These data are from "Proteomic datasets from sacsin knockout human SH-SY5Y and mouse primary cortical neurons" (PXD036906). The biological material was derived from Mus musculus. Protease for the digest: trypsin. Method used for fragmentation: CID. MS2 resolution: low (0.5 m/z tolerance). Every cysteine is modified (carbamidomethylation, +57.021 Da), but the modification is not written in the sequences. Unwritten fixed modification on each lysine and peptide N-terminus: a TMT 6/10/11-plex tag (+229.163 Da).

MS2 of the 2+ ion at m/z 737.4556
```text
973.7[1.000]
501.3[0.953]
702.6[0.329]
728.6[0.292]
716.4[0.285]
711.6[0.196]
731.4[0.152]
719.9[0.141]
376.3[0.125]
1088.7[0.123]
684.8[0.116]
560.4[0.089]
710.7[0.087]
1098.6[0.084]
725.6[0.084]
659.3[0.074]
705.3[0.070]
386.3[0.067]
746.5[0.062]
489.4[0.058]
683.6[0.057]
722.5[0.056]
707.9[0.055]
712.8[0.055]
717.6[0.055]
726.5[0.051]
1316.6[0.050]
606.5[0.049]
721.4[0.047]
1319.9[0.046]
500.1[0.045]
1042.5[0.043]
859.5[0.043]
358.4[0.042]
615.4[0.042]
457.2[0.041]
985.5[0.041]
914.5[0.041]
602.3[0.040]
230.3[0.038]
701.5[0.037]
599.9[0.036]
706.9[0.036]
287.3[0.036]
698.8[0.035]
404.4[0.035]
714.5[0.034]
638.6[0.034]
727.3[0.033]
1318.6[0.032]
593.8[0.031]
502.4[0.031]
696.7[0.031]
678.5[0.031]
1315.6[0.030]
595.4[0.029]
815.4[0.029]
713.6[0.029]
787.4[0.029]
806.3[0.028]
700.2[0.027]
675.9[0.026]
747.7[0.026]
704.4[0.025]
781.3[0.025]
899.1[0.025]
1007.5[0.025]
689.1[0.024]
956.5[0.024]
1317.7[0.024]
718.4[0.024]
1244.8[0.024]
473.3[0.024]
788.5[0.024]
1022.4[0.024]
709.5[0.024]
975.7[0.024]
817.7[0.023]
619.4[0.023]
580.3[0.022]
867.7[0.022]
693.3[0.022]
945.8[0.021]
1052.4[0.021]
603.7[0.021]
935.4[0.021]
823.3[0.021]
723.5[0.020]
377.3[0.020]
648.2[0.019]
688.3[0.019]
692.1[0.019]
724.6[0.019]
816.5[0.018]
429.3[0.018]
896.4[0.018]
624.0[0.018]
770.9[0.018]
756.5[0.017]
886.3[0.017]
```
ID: GVN[+0.9840]NISVALK [0.90] / GVNN[+0.9840]ISVALK [0.05]
The doubt is over which residue is modified.
PTMs: deamidation on N3; Precursor error: -0.1 ppm; Explained intensity: 45%; Cleavages seen: 8 of 9; Protein match: Neuron navigator 1 (Nav1, Q8CH77); Position in protein: 1509-1518; Organism: Mus musculus; Neutral mass: 1472.897 Da
Ion assignments, taking the likeliest candidate:
- 287.3: b1
- 376.3: y1
- 377.3: y1 iso1
- 386.3: b2
- 473.3: a3
- 489.4: y2
- 501.3: b3
- 502.4: b3 iso1
- 560.4: y3
- 615.4: b4
- 728.6: parent-18^2+
- 746.5: y5
- 747.7: y5 iso1
- 914.5: b7
- 973.7: y7
- 985.5: b8
- 1088.7: y8
- 1098.6: b9